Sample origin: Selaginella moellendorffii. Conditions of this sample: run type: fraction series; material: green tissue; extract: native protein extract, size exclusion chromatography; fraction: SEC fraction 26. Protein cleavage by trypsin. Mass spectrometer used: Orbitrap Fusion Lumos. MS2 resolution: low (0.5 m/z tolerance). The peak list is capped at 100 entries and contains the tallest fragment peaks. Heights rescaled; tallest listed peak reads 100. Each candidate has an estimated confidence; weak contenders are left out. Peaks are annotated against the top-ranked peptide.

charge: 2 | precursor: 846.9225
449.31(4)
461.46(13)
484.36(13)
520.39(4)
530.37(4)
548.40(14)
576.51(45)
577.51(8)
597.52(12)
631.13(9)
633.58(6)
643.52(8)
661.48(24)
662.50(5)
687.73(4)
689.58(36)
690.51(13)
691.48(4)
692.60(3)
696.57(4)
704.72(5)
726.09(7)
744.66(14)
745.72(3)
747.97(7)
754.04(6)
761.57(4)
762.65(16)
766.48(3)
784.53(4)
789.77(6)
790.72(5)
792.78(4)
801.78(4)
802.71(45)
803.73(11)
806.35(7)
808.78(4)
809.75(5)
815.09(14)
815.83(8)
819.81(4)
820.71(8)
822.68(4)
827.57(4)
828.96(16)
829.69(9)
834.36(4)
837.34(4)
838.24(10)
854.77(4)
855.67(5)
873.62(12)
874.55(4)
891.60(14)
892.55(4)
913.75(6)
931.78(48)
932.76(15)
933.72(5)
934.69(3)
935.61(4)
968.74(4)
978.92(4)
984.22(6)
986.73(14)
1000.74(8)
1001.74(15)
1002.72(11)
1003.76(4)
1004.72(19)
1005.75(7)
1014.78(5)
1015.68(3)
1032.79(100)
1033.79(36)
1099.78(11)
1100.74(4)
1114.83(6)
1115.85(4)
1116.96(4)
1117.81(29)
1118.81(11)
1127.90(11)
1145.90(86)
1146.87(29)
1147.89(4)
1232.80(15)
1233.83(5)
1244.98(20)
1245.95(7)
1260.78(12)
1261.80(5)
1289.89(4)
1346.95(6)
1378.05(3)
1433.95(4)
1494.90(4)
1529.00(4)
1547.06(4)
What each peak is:
449.31 b4
461.46 y5
520.39 a5
530.37 b5-18
548.40 b5
576.51 y6
577.51 y6 M+1
633.58 a6
643.52 b6-18
661.48 b6
662.50 b6 M+1
689.58 y7
690.51 y7 M+1
696.57 y13^2
744.66 b7-18
745.72 b7-18 M+1
762.65 b7
802.71 y8
803.73 y8 M+1
838.24 precursor-18^2
873.62 b8-18
874.55 b8-18 M+1
891.60 b8
892.55 b8 M+1
913.75 y9-18
931.78 y9
932.76 y9 M+1
986.73 b9-18
1004.72 b9
1005.75 b9 M+1
1014.78 y10-18
1032.79 y10
1033.79 y10 M+1
1099.78 b10-18
1100.74 b10-18 M+1
1117.81 b10
1118.81 b10 M+1
1127.90 y11-18
1145.90 y11
1146.87 y11 M+1
1232.80 b11
1233.83 b11 M+1
1244.98 y12
1245.95 y12 M+1
1289.89 b12
1346.95 b13
1433.95 b14
1529.00 b15-18
1547.06 b15
Rank 1: GEDM[+15.9949]VLTELLDGGSLK, probability 0.99
Chemical formula: C71H121N17O28S
Monoisotopic mass: 1691.8288 Da
Precursor error: +1.0 ppm
Backbone bonds with an ion: 13 of 15
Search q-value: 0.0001
Measured neutral mass: 1691.830 Da
Order taken from the database: G1-D3